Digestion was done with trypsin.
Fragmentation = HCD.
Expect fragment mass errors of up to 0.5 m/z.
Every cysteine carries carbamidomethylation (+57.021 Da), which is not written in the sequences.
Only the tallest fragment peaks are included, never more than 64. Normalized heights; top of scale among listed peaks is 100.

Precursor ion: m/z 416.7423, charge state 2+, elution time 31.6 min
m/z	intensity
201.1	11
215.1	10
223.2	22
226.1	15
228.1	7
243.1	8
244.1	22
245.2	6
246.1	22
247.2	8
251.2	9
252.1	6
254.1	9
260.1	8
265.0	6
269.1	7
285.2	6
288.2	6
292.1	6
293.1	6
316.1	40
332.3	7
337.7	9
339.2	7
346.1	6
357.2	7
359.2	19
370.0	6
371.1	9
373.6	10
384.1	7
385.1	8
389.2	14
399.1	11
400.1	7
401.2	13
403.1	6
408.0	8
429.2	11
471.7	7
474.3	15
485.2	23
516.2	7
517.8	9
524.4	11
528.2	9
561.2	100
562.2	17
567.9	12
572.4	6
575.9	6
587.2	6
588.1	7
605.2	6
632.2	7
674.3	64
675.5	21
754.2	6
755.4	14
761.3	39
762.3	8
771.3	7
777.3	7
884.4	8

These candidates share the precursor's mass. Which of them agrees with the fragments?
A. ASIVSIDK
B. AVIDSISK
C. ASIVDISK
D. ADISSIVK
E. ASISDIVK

ASISDIVK, option E. b and y ion matches: 5 for A, 2 for B, 5 for C, 6 for D and 8 for E.

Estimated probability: 0.99
Fragment assignments: 246.1 is y2, 474.3 is y4, 561.2 is y5, 674.3 is y6, 337.7 is y6++, 761.3 is y7, 587.2 is b6, 228.1 is y2-H2O, 254.1 is b3-H2O, 244.1 is a3, 359.2 is y3 or b4, 408.0 is precursor-H2O++, 562.2 is y5 isotope, 762.3 is y7 isotope